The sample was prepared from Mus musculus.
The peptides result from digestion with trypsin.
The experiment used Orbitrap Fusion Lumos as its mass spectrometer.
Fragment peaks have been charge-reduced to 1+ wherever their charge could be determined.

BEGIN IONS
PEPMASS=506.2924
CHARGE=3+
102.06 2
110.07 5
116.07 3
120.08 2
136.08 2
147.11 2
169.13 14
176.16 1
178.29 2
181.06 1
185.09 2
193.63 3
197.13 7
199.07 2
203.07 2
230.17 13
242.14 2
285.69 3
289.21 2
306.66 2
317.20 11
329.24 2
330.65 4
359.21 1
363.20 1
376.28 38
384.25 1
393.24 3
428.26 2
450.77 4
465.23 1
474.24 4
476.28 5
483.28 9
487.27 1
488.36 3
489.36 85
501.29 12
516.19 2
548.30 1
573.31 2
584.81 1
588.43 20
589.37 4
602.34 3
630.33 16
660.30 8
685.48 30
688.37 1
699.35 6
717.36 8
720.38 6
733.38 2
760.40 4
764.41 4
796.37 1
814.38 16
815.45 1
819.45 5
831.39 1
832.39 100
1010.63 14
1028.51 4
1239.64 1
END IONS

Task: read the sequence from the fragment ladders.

Precursor m/z 506.2924 at 3+ works out to 1515.855 Da neutral mass.

y series, read from the C-terminus, starting from water plus a proton (19.018):
y1 376.28: +357.26 = K(+229.16)
y2 489.36: +113.08 = L/I
y3 588.43: +99.07 = V
y4 685.48: +97.05 = P
Subtract the last y ion from the whole peptide (MH+): 831.38 = a gap, left open

b series from the N-terminal end, starting value H+ (1.007):
b1 317.20: +316.19 = S with the terminal +229.16
b3 501.29: +184.09 = a gap that fits P + S (order open)
b4 630.33: +129.04 = maybe E
b5 717.36: +87.03 = S
b6 832.39: +115.03 = D
b8 1028.51: +196.12 = a gap that fits P + V (order open)
MH+ - H2O - last b ion: 470.34 = a gap that fits K(+229.16) + L/I (order open)

These singly charged ions give only part of the sequence: (tmt)-S<gap 184.09><gap 129.04>SDPVLK(tmt). Each L may be isoleucine.

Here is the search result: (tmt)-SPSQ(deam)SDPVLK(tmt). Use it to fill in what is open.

PS accounts for the 184.09 gap (calc. 184.085).
Q(deam) accounts for the 129.04 gap (calc. 129.043).
Peptide mass: 1515.855 Da (calculated).

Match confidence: 0.99
Labelled peaks:
169.13: internal-PV-CO
185.09: internal-PS
197.13: internal-PV
203.07: internal-SD
230.17: whole tag
289.21: a1
317.20: b1
376.28: y1
483.28: b3-H2O
489.36: y2
501.29: b3
516.19: internal-PSQ(deam)SD
588.43: y3
602.34: a4
630.33: b4
685.48: y4
699.35: b5-H2O
717.36: b5
814.38: b6-H2O
832.39: b6
1028.51: b8